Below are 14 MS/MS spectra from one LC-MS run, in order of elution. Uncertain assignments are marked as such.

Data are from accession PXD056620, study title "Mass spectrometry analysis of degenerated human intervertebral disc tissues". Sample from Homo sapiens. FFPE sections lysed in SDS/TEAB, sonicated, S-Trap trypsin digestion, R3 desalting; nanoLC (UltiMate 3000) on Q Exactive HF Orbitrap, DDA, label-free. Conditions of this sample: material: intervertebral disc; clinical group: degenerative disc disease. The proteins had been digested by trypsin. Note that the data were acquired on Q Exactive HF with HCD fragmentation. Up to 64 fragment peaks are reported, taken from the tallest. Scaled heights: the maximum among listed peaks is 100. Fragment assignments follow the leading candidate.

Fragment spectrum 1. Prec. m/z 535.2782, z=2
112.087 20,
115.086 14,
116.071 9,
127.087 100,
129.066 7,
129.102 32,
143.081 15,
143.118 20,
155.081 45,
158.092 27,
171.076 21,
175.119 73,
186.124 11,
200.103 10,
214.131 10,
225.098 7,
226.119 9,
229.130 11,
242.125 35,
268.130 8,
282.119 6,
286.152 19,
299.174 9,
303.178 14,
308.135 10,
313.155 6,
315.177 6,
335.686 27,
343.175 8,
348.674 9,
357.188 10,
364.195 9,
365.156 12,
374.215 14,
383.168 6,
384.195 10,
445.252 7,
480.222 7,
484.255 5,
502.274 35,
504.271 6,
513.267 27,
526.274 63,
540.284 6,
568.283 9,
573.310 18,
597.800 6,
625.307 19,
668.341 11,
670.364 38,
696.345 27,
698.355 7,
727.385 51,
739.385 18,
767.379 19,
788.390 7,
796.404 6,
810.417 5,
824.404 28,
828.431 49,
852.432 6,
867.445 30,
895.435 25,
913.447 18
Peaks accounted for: immonium R-17 112.087, int. AA-28 115.086, int. GP-28 127.087, int. AG 129.066, int. AA 143.081, int. GP 155.081, y(1)-17 158.092, y(1) 175.119, int. AGA 200.103, a(2) 214.131, b(2)-17 225.098, int. GPA 226.119, y(2)-17 229.130, b(2) 242.125, y(3)-17 286.152, y(3) 303.178, b(7)^2 313.155, a(3) 315.177, y(8)^2 335.686, b(3) 343.175, b(8)^2 348.674, y(4)-17 357.188, y(9)^2 364.195, y(4) 374.215, b(4)-17 383.168, b(9)^2 384.195, y(5) 445.252, b(5)-17 480.222, y(11)-17^2 484.255, y(6) 502.274, prec-18^2 526.274, b(6) 568.283, y(7) 573.310, b(7) 625.307, y(8) 670.364, b(8) 696.345, y(9) 727.385, a(9) 739.385, b(9) 767.379, a(10) 796.404, y(10)-18 810.417, b(10) 824.404, y(10) 828.431, a(11) 867.445, b(11) 895.435
Possible identities:
  [+27.9949]-GRTGPAGAAGAR, 90%

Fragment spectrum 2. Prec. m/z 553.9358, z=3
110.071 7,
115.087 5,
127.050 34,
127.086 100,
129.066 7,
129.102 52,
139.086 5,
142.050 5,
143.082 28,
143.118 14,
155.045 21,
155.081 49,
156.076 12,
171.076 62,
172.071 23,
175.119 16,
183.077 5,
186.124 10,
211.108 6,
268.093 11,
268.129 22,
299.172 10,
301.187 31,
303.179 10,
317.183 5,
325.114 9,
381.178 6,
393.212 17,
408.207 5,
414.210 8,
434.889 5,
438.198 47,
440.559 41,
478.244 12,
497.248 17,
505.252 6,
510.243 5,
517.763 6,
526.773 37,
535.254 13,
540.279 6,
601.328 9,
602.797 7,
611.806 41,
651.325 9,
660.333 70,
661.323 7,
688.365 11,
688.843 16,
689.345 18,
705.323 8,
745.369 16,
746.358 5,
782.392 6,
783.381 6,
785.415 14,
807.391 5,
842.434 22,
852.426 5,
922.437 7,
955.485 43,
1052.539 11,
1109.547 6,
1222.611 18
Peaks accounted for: y(1)-18 129.102, y(3) 301.187, int. EPGP 381.178, b(5) 438.198, b(6) 535.254, y(13)-18^2 602.797, y(13)^2 611.806, y(14)-18^2 651.325, y(14)^2 660.333, y(15)^2 688.843, y(15)^2 iso1 689.345, y(13) 1222.611
Possible identities:
  GEPGPPGPKGPTGDDGPK, 60%

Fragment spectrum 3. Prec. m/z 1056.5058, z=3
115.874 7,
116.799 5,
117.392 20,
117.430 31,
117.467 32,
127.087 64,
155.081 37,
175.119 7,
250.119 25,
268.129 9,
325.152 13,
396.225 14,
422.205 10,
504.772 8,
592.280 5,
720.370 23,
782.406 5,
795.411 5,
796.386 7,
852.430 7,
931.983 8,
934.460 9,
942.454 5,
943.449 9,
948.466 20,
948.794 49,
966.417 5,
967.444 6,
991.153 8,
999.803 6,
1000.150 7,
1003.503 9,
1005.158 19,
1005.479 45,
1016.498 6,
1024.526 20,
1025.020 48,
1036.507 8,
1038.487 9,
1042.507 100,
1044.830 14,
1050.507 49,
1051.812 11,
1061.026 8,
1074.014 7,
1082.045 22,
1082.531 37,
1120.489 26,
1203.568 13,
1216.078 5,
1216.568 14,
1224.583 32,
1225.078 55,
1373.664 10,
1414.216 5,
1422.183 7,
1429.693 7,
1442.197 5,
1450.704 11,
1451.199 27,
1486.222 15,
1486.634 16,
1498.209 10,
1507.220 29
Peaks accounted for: a(2) 127.087, b(2) 155.081, b(3)-18 250.119, b(3) 268.129, b(4) 325.152, int. PP[+15.9949]GK 396.225, b(5) 422.205, b(7) 592.280, b(8) 720.370, b(23)^2 1038.487, prec-18^3 1050.507, y(24)-17^2 1216.078, b(26)-18^2 1216.568, y(24)^2 1224.583, y(24)^2 iso1 1225.078, y(27)^2 1373.664, y(28)^2 1422.183, y(29)-17^2 1442.197, y(29)^2 1450.704, y(29)^2 iso1 1451.199, y(30)-18^2 1498.209, y(30)^2 1507.220
Possible identities:
  GPP[+15.9949]GPP[+15.9949]GKAGPP[+15.9949]GPNGAP[+15.9949]GEPQPC[+57.0215]LTGPRTC[+57.0215]K, 30%

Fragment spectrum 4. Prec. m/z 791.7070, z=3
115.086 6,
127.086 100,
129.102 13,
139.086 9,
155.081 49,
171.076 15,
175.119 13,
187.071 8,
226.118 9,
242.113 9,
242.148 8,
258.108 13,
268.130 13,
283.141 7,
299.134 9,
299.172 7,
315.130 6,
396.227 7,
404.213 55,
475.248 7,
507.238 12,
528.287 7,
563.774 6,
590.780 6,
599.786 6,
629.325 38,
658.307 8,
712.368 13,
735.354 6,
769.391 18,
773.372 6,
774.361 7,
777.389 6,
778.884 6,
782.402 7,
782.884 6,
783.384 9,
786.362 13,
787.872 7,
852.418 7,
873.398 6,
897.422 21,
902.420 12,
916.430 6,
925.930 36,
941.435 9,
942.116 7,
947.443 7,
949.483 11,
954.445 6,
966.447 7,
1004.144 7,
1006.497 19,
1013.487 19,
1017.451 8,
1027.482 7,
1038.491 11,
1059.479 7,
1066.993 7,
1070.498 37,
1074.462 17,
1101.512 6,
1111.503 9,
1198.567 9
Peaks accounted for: a(2) 127.086, y(1)-18 129.102, b(2) 155.081, int. GP[+15.9949] 171.076, int. GE 187.071, int. PQ 226.118, b(3) 242.113, int. P[+15.9949]GS 258.108, int. GPP[+15.9949] 268.130, int. GPQ 283.141, b(4) 299.134, y(4) 404.213, y(5) 475.248, y(7) 629.325, y(17)^2 783.384, y(10) 902.420, y(21)-18^2 916.430, y(25)-17^2 1101.512
Possible identities:
  GPSGPQGP[+15.9949]GGPP[+15.9949]GPKGNSGEPGAP[+15.9949]GSK, 25%
  GP[+15.9949]SGPQGPGGPP[+15.9949]GPKGNSGEPGAP[+15.9949]GSK, 5%
These differ only in where the modification sits.

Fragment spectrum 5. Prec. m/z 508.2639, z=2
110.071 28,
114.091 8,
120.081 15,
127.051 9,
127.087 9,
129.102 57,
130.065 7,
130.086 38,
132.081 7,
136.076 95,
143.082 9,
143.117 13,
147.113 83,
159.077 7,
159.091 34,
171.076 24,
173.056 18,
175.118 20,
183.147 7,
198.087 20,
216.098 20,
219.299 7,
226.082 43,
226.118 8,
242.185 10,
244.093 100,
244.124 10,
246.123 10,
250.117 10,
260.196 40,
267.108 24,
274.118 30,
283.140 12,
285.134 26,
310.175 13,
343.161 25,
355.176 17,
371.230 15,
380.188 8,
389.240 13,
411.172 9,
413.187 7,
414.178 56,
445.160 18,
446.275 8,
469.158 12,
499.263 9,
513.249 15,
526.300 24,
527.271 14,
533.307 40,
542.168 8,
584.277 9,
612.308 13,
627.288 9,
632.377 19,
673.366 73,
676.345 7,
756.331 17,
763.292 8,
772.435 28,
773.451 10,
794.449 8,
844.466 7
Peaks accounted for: immonium H 110.071, immonium F 120.081, y(1)-18 129.102, y(1)-17 130.086, y(1) 147.113, int. SA 159.077, b(2) 173.056, a(3) 216.098, b(3)-18 226.082, y(2)-18 242.185, b(3) 244.093, y(2) 260.196, int. HE 267.108, int. FH 285.134, b(4) 343.161, y(3)-18 371.230, y(3) 389.240, int. FHE 414.178, prec-18^2 499.263, int. VFHE 513.249, y(4) 526.300, b(6) 627.288, y(5) 673.366, b(7) 756.331, y(6) 772.435
Possible identities:
  [+27.9949]-GSAVFHEIK, 85%

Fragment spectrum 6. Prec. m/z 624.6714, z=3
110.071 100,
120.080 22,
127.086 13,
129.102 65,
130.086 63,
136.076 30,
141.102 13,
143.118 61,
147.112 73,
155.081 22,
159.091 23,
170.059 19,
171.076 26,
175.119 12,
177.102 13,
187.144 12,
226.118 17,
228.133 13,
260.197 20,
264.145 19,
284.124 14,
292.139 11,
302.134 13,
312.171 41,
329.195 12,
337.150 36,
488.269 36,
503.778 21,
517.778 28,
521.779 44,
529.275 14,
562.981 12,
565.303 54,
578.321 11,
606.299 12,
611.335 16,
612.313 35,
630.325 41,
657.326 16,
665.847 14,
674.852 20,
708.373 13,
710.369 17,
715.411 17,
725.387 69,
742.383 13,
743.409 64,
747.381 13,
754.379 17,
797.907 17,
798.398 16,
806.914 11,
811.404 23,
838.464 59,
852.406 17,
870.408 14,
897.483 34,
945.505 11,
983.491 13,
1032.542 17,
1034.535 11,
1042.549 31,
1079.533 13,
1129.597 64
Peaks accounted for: immonium H 110.071, int. PG-28 127.086, y(1)-18 129.102, y(1)-17 130.086, immonium Y 136.076, y(1) 147.112, int. PG 155.081, immonium W 159.091, int. LN 228.133, y(2) 260.197, int. EAT-18 284.124, int. PGH 292.139, int. EAT 302.134, b(2)-17 312.171, b(2) 329.195, y(8)^2 488.269, b(9)^2 517.778, b(4) 529.275, y(10)^2 565.303, int. PGHLNS 606.299, y(5) 611.335, b(5)-18 612.313, b(5) 630.325, b(12)-18^2 665.847, b(12)^2 674.852, a(6) 715.411, y(6) 725.387, b(6) 743.409, b(13)-18^2 747.381, b(14)-18^2 797.907, b(14)-17^2 798.398, b(14)^2 806.914, y(7) 838.464, b(8) 897.483, y(9) 1032.542, b(9) 1034.535, y(10) 1129.597
Possible identities:
  WK[+14.0157]EATIPGHLNSYTIK, 90%

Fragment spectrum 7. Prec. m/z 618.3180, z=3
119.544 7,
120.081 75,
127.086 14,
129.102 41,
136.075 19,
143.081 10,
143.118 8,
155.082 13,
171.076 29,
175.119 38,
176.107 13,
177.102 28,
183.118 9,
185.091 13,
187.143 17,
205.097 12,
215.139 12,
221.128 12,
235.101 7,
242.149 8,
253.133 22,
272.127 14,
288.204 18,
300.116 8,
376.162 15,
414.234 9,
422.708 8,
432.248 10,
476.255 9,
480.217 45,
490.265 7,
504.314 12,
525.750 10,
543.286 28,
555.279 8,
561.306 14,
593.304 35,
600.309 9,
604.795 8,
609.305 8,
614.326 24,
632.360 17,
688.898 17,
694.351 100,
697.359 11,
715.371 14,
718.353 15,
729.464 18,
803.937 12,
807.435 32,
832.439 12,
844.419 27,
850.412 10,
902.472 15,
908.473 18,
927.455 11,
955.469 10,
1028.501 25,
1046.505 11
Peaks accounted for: y(1) 175.119, int. TI-28 187.143, int. TI 215.139, y(2)-17 376.162, b(8)^2 422.708, y(3) 480.217, b(5) 543.286, y(4) 593.304, b(6) 614.326, y(5) 694.351, b(7)-18 697.359, b(7) 715.371, y(6) 807.435, b(8) 844.419, y(7) 908.473, b(9)-18 927.455, b(10)-18 1028.501, b(10) 1046.505
Possible identities:
  ARVTDATETTITISW[+31.9898]R, 90%

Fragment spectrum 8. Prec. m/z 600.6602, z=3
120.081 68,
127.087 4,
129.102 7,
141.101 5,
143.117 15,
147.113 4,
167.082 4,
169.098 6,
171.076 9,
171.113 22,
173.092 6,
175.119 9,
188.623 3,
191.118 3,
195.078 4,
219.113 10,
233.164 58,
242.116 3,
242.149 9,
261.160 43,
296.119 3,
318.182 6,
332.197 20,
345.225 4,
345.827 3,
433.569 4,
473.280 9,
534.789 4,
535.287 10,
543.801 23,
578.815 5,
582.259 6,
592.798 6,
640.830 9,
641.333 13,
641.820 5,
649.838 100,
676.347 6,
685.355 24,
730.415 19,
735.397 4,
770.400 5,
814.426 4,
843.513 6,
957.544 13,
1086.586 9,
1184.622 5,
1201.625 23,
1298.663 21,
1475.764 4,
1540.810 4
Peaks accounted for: immonium F 120.081, int. AP-28 141.101, int. AV-28 143.117, int. AP 169.098, int. AV 171.113, y(1) 175.119, int. FA-28 191.118, int. FA 219.113, a(2) 233.164, int. AVA 242.149, b(2) 261.160, int. FAV 318.182, b(3) 332.197, y(3) 345.225, y(4) 473.280, y(9)-18^2 534.789, y(9)-17^2 535.287, y(9)^2 543.801, y(10)-17^2 592.798, y(11)-18^2 640.830, y(11)-17^2 641.333, y(11)^2 649.838, y(12)-18^2 676.347, y(12)^2 685.355, y(6) 730.415, y(14)^2 770.400, y(7) 843.513, y(8) 957.544, y(9) 1086.586, y(10) 1201.625, y(11) 1298.663
Possible identities:
  LFAVAPN[+0.9840]Q[+0.9840]NLKEQGLR, 90%
  LFAVAPN[+0.9840]QN[+0.9840]LKEQGLR, 10%
These differ only in where the modification sits.

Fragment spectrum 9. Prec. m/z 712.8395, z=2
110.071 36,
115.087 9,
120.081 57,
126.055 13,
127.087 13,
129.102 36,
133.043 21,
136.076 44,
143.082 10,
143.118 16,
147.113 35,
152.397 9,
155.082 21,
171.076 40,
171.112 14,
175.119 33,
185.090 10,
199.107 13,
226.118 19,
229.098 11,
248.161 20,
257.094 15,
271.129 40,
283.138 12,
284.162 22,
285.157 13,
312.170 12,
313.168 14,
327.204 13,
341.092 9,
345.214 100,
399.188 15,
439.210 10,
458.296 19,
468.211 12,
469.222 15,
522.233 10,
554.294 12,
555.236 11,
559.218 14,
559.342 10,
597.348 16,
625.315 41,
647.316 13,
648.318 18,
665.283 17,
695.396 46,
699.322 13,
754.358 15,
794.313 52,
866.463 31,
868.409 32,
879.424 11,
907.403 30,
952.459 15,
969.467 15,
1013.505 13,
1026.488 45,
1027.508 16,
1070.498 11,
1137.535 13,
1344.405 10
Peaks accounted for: y(1)-18 129.102, immonium C(cam) 133.043, immonium Y 136.076, y(1) 147.113, y(2) 248.161, b(2) 271.129, y(3)-18 327.204, y(3) 345.214, b(3) 399.188, y(4) 458.296, b(4) 559.218, y(5) 559.342, y(11)-18^2 625.315, y(8) 866.463, y(9) 1026.488, y(10)-17 1137.535
Possible identities:
  [+27.9949]-EIQC[+57.0215]SGYTLPTK, 90%

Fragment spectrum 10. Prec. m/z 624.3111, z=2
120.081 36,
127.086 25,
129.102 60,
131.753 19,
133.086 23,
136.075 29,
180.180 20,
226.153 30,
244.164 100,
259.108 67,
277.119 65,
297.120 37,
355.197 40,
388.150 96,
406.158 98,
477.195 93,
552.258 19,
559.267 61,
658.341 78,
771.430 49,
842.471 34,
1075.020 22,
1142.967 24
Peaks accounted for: immonium F 120.081, y(1)-18 129.102, y(2)-18 226.153, y(2) 244.164, b(2)-18 259.108, b(2) 277.119, y(3)-18 355.197, b(3)-18 388.150, b(3) 406.158, b(4) 477.195, y(5) 559.267, y(6) 658.341, y(7) 771.430, y(8) 842.471
Possible identities:
  [+27.9949]-FTEAIVDAEPK, 90%

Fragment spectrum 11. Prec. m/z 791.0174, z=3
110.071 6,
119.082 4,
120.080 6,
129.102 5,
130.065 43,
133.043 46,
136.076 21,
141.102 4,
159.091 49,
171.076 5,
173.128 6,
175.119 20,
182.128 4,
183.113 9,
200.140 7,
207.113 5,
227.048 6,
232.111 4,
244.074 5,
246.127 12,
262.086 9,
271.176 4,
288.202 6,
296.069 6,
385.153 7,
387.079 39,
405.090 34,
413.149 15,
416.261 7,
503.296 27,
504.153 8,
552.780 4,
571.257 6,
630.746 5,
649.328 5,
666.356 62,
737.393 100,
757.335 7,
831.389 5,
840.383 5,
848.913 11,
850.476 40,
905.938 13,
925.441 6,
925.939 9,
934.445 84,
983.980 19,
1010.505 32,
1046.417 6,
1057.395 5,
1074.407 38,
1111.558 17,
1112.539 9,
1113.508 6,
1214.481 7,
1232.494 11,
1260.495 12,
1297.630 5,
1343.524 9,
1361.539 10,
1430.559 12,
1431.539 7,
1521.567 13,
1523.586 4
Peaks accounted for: no assignments
Possible identities: no peptide assigned

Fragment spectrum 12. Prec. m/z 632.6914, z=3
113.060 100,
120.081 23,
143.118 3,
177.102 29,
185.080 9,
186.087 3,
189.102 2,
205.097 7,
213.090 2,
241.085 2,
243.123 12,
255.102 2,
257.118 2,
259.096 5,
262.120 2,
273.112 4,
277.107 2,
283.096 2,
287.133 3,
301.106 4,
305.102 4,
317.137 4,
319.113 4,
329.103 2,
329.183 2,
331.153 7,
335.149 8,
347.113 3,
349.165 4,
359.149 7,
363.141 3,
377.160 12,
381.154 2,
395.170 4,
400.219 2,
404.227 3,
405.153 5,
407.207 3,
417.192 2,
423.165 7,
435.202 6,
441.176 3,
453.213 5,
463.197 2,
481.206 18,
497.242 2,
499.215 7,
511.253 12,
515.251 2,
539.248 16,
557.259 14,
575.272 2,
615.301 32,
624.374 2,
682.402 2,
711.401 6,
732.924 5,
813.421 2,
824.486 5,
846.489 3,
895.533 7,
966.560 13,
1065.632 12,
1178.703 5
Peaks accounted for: immonium F 120.081, a(2) 177.102, b(2) 205.097, b(3) 262.120, int. TGQ 287.133, int. GGLT 329.183, int. LTGQ 400.219, y(5) 624.374, y(13)^2 682.402, y(6) 711.401, y(14)^2 732.924, b(9)-18 813.421, y(7) 824.486, y(17)^2 846.489, y(8) 895.533, y(9) 966.560, y(10) 1065.632, y(11) 1178.703
Possible identities:
  GFGGLTGQIVAALSTAK[+14.0157]YK, 50%
  GFGGLTGQIVAALSTAKYK[+14.0157], 35%
These differ only in where the modification sits.

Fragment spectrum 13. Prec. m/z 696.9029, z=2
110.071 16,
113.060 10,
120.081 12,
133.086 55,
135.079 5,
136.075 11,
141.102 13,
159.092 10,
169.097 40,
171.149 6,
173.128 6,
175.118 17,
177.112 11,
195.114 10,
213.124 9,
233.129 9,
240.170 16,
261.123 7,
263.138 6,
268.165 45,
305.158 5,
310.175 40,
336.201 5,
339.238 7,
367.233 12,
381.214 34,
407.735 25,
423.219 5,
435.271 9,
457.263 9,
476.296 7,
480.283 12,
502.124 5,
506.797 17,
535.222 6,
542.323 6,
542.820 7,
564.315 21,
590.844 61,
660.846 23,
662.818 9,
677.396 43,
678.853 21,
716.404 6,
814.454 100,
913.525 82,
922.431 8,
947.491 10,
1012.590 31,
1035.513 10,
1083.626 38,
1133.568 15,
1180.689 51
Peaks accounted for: immonium H 110.071, immonium F 120.081, int. AP-28 141.102, int. AP 169.097, y(1) 175.118, b(2)-18 195.114, b(2) 213.124, int. PAV 268.165, y(2)-17 305.158, b(3) 310.175, int. VVH 336.201, int. PAVV 367.233, b(4) 381.214, y(6)^2 407.735, y(3) 435.271, y(7)^2 457.263, b(5) 480.283, y(8)^2 506.797, y(9)^2 542.323, y(9)^2 iso1 542.820, y(4) 564.315, y(10)^2 590.844, y(5) 677.396, b(7) 716.404, y(6) 814.454, y(7) 913.525, y(8) 1012.590, y(9) 1083.626, y(10) 1180.689
Possible identities:
  [+27.9949]-IAPAVVHIELFR, 85%

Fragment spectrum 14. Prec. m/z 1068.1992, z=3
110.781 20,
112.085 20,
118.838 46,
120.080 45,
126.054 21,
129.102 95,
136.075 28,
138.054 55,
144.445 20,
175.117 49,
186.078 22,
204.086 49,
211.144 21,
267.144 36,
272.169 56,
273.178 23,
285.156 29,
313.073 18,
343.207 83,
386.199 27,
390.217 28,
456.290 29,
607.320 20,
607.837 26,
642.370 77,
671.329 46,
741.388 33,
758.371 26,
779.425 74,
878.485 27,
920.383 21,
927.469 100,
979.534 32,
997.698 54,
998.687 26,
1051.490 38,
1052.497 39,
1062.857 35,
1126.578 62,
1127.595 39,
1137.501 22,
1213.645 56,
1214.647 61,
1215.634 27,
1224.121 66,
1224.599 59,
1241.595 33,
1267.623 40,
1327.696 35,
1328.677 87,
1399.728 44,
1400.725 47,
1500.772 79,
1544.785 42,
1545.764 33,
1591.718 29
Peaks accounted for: immonium R-17 112.085, immonium F 120.080, y(1) 175.117, b(2)-18 267.144, y(2) 272.169, b(2) 285.156, y(3) 343.207, b(3) 386.199, y(6)^2 390.217, y(4) 456.290, y(10)^2 607.320, y(5) 642.370, b(6) 671.329, y(13)-18^2 741.388, b(7) 758.371, y(6) 779.425, y(7) 878.485, y(8) 979.534, b(11) 1126.578, y(10) 1213.645, y(10) iso1 1214.647, b(12) 1241.595, y(11) 1327.696
Possible identities:
  [+27.9949]-QKTGLDSPTGIDFSDITANSFTVHWIAPR, 90%